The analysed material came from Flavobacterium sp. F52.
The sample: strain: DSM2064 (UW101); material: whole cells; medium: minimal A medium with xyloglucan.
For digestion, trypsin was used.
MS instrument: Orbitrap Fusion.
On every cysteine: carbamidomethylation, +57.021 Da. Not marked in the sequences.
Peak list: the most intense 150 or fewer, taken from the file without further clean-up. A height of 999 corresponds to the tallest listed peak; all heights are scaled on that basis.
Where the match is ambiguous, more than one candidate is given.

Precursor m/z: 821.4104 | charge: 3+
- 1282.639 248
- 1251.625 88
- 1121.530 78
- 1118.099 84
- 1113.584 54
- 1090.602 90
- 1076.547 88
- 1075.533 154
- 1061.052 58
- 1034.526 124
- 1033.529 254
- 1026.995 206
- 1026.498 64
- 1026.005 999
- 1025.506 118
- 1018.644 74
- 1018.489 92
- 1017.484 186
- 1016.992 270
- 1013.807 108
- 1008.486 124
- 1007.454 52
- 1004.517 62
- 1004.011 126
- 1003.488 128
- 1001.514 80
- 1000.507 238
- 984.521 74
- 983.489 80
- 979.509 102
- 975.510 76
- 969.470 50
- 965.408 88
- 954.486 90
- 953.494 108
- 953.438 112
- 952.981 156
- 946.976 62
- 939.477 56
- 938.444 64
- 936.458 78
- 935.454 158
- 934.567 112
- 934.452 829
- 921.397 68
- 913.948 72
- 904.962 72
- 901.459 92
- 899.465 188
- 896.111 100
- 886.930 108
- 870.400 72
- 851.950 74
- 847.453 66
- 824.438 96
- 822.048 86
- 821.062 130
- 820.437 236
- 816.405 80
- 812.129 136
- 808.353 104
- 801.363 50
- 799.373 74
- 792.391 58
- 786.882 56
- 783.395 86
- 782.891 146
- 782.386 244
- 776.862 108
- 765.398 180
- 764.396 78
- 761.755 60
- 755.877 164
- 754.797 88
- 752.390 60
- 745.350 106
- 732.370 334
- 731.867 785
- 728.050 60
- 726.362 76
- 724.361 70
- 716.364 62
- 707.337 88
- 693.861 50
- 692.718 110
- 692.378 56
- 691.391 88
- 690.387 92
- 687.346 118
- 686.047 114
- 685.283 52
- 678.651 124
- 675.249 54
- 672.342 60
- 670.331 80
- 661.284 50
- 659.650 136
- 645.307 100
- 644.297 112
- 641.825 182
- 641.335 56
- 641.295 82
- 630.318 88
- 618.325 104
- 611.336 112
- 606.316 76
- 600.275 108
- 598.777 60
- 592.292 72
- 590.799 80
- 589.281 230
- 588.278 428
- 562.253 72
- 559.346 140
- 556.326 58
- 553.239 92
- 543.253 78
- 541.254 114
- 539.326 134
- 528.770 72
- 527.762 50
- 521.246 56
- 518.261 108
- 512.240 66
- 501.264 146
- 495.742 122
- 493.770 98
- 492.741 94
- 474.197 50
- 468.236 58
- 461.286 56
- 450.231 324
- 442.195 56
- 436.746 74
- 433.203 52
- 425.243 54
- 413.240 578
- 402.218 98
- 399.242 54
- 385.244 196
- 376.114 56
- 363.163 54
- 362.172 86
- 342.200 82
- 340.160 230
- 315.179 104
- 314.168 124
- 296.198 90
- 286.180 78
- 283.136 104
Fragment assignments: 559.346 y5, 690.387 y6 +M, 934.452 y8 +DE, 1033.529 y9 +V, 590.799 y10^2 +F, 1251.625 y11 +A, 731.867 y13^2 +PN, 782.386 y14^2 +T, 1025.506 y18^2, 314.168 b3 +IAE, 413.240 b4 +V, 752.390 b7 +PQN, 899.465 b8 +F, 1000.507 b9 +T, 1282.639 b12 +PNA, 1016.992 y18-NH3^2, 983.489 b9-NH3, 286.180 a3, 385.244 a4, 340.160 int(PQN), 362.172 int(FVD), 376.114 int(DEM), 588.278 int(PQNFT), 589.281 int(PQNFT) iso1, 732.370 y13^2 iso1, 782.891 y14^2 iso1, 783.395 y14^2 iso2, 935.454 y8 iso1, 936.458 y8 iso2, 1001.514 b9 iso1, 1034.526 y9 iso1
Sequences that fit:
- IAEVPQNFTPNAFVDEMVAELK, highly likely, 90%
Mods: none; Molecular formula: C111H172N26O35S; Precursor error: -4.3 ppm; Matched intensity: 36%; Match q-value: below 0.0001; From protein: GMP synthase [glutamine-hydrolyzing] (guaA, A0A1G5E7M4); Measured neutral mass: 2461.209 Da